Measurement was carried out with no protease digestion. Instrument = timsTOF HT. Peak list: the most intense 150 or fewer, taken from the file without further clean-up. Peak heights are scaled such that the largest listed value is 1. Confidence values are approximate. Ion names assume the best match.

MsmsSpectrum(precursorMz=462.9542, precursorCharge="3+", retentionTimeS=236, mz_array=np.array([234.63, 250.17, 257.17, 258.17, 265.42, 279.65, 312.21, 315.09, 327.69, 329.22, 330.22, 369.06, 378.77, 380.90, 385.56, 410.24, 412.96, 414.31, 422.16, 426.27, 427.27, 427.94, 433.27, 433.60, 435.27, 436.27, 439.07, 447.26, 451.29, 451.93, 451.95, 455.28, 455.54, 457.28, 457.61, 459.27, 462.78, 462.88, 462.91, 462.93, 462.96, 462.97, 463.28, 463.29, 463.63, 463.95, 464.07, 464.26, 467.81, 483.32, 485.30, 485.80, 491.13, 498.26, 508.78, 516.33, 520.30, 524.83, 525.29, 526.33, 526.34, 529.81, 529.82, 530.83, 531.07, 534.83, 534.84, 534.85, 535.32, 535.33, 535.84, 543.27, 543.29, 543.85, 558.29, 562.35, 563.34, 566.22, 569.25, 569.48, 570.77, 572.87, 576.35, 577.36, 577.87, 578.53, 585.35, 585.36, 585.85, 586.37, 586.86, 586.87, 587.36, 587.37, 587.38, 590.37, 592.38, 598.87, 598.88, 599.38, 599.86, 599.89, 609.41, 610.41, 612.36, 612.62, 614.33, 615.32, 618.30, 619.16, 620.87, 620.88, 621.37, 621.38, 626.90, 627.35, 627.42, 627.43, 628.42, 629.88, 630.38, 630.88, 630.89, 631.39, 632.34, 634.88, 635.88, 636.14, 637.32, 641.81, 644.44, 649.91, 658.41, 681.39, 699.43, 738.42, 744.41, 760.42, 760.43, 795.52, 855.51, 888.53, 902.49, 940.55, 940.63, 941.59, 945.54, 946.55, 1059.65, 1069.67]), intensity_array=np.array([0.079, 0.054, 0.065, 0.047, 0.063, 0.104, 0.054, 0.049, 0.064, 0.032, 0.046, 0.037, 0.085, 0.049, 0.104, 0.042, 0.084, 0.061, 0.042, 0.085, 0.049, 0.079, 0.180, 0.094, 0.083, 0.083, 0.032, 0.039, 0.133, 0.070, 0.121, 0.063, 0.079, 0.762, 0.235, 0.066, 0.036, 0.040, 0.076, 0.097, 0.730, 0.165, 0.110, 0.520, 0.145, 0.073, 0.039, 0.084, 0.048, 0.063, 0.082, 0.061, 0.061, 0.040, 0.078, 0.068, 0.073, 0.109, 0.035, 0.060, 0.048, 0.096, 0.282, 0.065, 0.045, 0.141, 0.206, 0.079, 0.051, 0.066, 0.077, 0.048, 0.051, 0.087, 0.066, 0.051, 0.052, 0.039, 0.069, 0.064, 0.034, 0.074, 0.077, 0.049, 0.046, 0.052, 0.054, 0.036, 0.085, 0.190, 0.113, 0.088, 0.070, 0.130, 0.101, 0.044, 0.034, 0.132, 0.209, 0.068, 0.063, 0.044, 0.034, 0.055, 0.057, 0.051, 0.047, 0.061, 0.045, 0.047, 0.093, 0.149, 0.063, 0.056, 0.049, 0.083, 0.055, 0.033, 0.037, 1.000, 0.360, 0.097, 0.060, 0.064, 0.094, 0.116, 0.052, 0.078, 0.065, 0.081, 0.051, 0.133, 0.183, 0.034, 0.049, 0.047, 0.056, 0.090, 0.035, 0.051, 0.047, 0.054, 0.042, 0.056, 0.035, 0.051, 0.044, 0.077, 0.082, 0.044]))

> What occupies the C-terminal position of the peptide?
A, alanine.

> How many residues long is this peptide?
Its length is 13 residues.

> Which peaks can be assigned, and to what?
447.26 (y4) | 632.34 (y6 +GQ) | 760.42 (y7 +K) | 888.53 (y8 +K) | 945.54 (y9 +G) | 529.82 (y10(2+) +I) | 586.37 (y11(2+) +L) | 629.88 (y12(2+) +S) | 329.22 (b3 +KSL) | 250.17 (b5(2+) +IG) | 627.42 (b6 +K) | 534.83 (b10(2+)) | 598.87 (b11(2+) +K) | 558.29 (y5-17) | 279.65 (y5-17(2+)) | 614.33 (y6-18) | 615.32 (y6-17) | 620.87 (y12-18(2+)) | 609.41 (b6-18) | 795.52 (b8-17) | 526.33 (b10-17(2+)) | 590.37 (b11-17(2+)) | 457.28 (p-17(3+)) | 462.96 (p(3+)) | 457.61 (p-17(3+) iso1) | 463.29 (p(3+) iso1) | 463.63 (p(3+) iso2) | 535.32 (b10(2+) iso1) | 586.87 (y11(2+) iso1) | 621.37 (y12-18(2+) iso1) | 621.38 (y12-18(2+) iso1) | 628.42 (b6 iso1) | 630.38 (y12(2+) iso1) | 630.88 (y12(2+) iso2) | 631.39 (y12(2+) iso3)

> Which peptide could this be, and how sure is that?
KSLIGKKGQQKTA
ID confidence: very strong, 99%

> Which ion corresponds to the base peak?
m/z 629.88 = y12(2+); the last 12 residues (SLIGKKGQQKTA), charge 2+.

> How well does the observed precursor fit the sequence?
Error +3.8 ppm vs. calculated m/z 462.9524.

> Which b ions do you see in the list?
b3, b5, b6, b10 and b11.

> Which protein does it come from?
Histone H2A.V (H2az2, Q3THW5), residues 116 to 128.